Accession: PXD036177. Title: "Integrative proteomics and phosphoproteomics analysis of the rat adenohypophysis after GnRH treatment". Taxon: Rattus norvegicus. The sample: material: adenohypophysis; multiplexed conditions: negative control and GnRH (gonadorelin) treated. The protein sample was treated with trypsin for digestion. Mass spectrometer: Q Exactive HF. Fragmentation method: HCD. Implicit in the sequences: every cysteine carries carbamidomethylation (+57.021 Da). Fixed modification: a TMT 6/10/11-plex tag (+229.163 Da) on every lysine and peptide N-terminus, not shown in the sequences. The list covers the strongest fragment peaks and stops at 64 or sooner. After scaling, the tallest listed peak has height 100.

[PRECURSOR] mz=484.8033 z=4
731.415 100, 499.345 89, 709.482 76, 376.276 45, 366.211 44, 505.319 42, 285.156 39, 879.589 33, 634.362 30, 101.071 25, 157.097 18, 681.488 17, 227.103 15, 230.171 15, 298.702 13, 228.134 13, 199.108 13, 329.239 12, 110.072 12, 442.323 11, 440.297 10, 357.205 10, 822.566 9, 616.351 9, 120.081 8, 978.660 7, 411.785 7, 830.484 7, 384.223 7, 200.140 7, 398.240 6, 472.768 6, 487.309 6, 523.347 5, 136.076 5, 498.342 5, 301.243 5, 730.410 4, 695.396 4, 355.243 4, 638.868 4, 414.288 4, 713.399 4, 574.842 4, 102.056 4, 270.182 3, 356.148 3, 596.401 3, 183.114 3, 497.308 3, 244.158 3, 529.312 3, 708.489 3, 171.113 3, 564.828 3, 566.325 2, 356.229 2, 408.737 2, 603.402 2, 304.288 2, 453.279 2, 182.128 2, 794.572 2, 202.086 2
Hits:
1. VLGPLIGVQVPEEK: 99%
Chemical formula: C84[13C]8H156N18[15N]2O24
Theoretical neutral mass: 1935.1810 Da
Share of listed intensity explained: 86%
Bonds covered: 13 of 13
Protein's organism: Rattus norvegicus
Stretches of unproven order: none
Ion assignments: 101.071 [Imm-Q]; 102.056 [Imm-E]; 157.097 [int GV]; 171.113 [int LG]; 199.108 [int PE-CO]; 200.140 [int VQ-CO]; 227.103 [int PE]; 228.134 [int VQ]; 230.171 [whole tag]; 244.158 [y2-H2O++]; 270.182 [int IGV]; 285.156 [int GVQ]; 301.243 [a1+]; 329.239 [b1+]; 356.148 [int PEE]; 357.205 [y4-H2O++]; 366.211 [y4++]; 376.276 [y1+]; 384.223 [int GVQV]; 398.240 [int IGVQ]; 442.323 [b2+]; 487.309 [y2-H2O+]; 499.345 [b3+]; 505.319 [y2+]; 529.312 [y7++]; 596.401 [b4+]; 616.351 [y3-H2O+]; 634.362 [y3+]; 681.488 [a5+]; 709.482 [b5+]; 713.399 [y4-H2O+]; 731.415 [y4+]; 794.572 [a6+]; 822.566 [b6+]; 830.484 [y5+]; 879.589 [b7+]; 978.660 [b8+]